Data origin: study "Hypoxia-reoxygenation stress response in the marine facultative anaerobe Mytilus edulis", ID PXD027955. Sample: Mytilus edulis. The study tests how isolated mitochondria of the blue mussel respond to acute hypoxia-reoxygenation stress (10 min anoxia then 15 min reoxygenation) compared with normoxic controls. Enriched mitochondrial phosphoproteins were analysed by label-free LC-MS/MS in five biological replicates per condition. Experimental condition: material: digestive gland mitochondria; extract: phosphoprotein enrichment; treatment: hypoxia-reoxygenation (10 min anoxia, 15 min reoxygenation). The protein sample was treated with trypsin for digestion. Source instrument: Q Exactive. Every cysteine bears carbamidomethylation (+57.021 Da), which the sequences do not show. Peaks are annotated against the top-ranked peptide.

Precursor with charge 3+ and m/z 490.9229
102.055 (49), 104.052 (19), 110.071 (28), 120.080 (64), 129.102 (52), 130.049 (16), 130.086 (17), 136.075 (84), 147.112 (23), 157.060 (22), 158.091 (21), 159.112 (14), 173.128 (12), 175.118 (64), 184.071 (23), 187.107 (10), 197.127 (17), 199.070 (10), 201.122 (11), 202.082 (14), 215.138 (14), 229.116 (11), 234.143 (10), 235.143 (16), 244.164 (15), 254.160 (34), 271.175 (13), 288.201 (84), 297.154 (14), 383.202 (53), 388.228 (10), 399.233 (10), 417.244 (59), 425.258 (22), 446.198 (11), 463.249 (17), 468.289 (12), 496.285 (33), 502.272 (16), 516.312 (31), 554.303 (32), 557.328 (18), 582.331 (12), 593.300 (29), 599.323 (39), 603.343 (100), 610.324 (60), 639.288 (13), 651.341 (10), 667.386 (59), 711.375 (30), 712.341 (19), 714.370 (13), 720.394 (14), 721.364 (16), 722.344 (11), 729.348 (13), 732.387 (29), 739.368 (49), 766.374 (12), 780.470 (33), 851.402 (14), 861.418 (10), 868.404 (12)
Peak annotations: 102.06 (E immonium), 158.09 (y1-NH3+), 159.11 (int SV-CO), 175.12 (y1+), 187.11 (int SV), 201.12 (int VE-CO), 229.12 (int VE), 254.16 (b2+), 271.18 (y2-NH3+), 288.20 (y2+), 297.15 (b5-NH3++), 383.20 (b3+), 399.23 (y3-H2O+), 417.24 (y3+), 468.29 (a4+), 496.29 (b4+), 516.31 (y4+), 582.33 (a5+), 593.30 (b5-NH3+), 603.34 (y5+), 610.32 (b5+), 711.38 (a6+), 714.37 (y6-H2O+), 721.36 (b6-H2O+), 722.34 (b6-NH3+), 732.39 (y6+), 739.37 (b6+), 868.40 (b7+)
Top hit: RPEINEESVELR (prob. 99%)
Theoretical neutral mass: 1469.7474 Da | Mass error: -0.4 ppm | Matched intensity: 52% | Cleavages seen: 10 of 11 | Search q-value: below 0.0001 | Observed mass: 1469.747 Da